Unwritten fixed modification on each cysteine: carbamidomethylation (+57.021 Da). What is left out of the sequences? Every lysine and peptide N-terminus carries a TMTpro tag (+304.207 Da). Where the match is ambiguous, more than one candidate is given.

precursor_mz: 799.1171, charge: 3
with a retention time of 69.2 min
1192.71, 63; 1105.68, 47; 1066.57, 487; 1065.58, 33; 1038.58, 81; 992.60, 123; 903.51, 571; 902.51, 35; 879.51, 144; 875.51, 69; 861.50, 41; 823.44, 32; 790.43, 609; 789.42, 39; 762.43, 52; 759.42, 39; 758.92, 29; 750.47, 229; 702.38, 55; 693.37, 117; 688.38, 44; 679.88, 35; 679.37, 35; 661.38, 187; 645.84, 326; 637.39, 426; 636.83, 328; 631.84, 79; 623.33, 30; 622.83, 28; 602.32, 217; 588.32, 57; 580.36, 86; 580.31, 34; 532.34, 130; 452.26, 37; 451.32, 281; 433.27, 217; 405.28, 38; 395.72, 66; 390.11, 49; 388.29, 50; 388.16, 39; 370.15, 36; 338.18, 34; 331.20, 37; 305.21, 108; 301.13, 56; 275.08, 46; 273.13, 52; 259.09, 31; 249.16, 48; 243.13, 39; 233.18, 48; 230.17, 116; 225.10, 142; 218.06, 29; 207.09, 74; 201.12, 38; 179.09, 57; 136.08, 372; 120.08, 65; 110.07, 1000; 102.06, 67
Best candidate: QVEELYHSLLELGEK (confidence 99%)
Elemental formula: C96[13C]14H177N21[15N]4O33
Calculated mass: 2394.3292 Da
Intensity explained: 87%
Bonds covered: 14 of 14
Species: Homo sapiens
Observed mass: 2394.329 Da
Stretches of unproven order: none
Assigned peaks:
451.32,y1
580.36,y2
637.39,y3
750.47,y4
879.51,y5
992.60,y6
1105.68,y7
1192.71,y8
433.27,b1
532.34,b2
661.38,b3
790.43,b4
903.51,b5
1066.57,b6
602.32,b7^2+
645.84,b8^2+
702.38,b9^2+
758.92,b10^2+
823.44,b11^2+
861.50,y5-18
636.83,b8-18^2+
693.37,b9-18^2+
405.28,a1
762.43,a4
875.51,a5
1038.58,a6
201.12,internal SL
207.09,internal HS-18
225.10,internal HS
243.13,internal EL
259.09,internal EE
273.13,internal YH-28
301.13,internal YH
338.18,internal HSL
370.15,internal YHS-18
388.16,internal YHS
102.06,imm(E)
110.07,imm(H)
136.08,imm(Y)
305.21,whole tag
759.42,b10^2+ isotope

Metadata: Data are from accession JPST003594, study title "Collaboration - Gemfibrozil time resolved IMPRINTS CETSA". Material from Homo sapiens was analysed. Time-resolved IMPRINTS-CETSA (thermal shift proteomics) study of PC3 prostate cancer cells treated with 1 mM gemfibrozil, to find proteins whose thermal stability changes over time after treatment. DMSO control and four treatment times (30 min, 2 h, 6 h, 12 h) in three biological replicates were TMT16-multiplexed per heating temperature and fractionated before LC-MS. Recorded for this sample: strain: PC3; fraction: 12. The proteins underwent trypsin digestion. Fragmentation was carried out by HCD, with Q Exactive as the instrument.